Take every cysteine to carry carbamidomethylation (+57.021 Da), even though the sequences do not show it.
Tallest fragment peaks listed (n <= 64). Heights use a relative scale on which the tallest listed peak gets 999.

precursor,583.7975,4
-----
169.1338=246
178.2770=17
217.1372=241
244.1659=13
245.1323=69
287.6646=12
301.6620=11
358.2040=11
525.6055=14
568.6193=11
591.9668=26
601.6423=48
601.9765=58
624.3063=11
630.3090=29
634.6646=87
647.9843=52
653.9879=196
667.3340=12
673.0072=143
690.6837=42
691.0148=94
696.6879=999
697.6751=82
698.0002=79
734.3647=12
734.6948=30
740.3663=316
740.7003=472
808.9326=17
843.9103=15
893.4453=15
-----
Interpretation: LMADVVEEETRRSQQAARDK [very likely]
Mods: none
Molecular formula: C94H162N32O35S
Calculated monoisotopic mass: 2331.1601 Da
Precursor mass error: +0.3 ppm
Backbone bonds with an ion: 8 of 19
Order taken from the database: E8-R18, D19-K20
Matched peaks:
a2 217.1372
b2 245.1323
y13^3 525.6055
y14^3 568.6193
y15^3 601.6423
y15^3 isotope 601.9765
y16^3 634.6646
y17^3 673.0072
b18^3 691.0148
y18^3 696.6879
y19^3 740.3663
y19^3 isotope 740.7003
y14-NH3^2 843.9103
y15-NH3^2 893.4453

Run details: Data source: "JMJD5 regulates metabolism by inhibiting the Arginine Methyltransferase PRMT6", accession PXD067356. Species in the dataset: Homo sapiens and Mus musculus. Recorded for this sample: genotype: JMJD5 wild type. Protein digestion was performed with trypsin. The instrument in this experiment was Orbitrap Fusion Lumos; ions were fragmented by HCD.